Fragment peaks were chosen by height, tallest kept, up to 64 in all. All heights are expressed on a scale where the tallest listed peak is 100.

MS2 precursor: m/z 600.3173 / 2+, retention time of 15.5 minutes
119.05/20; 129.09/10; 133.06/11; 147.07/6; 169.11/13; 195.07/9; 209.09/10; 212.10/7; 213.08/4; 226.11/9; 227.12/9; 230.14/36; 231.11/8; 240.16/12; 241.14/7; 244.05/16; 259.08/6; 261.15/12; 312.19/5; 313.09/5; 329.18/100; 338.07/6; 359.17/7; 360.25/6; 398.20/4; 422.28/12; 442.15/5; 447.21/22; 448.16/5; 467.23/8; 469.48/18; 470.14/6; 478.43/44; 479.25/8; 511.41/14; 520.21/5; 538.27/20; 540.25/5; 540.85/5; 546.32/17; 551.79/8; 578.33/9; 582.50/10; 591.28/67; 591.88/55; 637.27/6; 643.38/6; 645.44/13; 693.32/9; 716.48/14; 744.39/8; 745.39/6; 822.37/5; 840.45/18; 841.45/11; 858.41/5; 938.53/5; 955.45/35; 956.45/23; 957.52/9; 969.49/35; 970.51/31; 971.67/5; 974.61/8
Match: QPEEAVVSVNK, near certain
PTMs: none; Chemical formula: C51H86N14O19; Calculated monoisotopic mass: 1198.6194 Da; Protein match: Translation initiation factor IF-2 (infB, B8I6E7); Species: Ruminiclostridium cellulolyticum; Neutral mass: 1198.620 Da
Ions assigned:
129.09 y1-H2O+
147.07 y1+
209.09 b2-NH3+
226.11 b2+
244.05 y2-NH3+
261.15 y2+
338.07 b3-NH3+
360.25 y3+
447.21 y4+
448.16 y4+ isotope
467.23 b4-NH3+
538.27 b5-NH3+
546.32 y5+
591.28 precursor-H2O++
637.27 b6-NH3+
645.44 y6+
716.48 y7+
822.37 b8-H2O+
840.45 b8+
841.45 b8+ isotope
974.61 y9+

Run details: Conditions of this sample: organism: Ruminiclostridium cellulolyticum + Desulfovibrio vulgaris + Methanospirillum hungatei + Methanosaeta concilii; strain: H10 + Hildenborough + JF-1 + GP6; material: cells (quad-culture cell pellet); medium: modified VM medium with 10 g/L cellulose. The protein sample was treated with trypsin for digestion. Spectra were acquired by HCD fragmentation; the instrument was LTQ Orbitrap Elite. The fragment scans are low resolution (about ±0.5 m/z).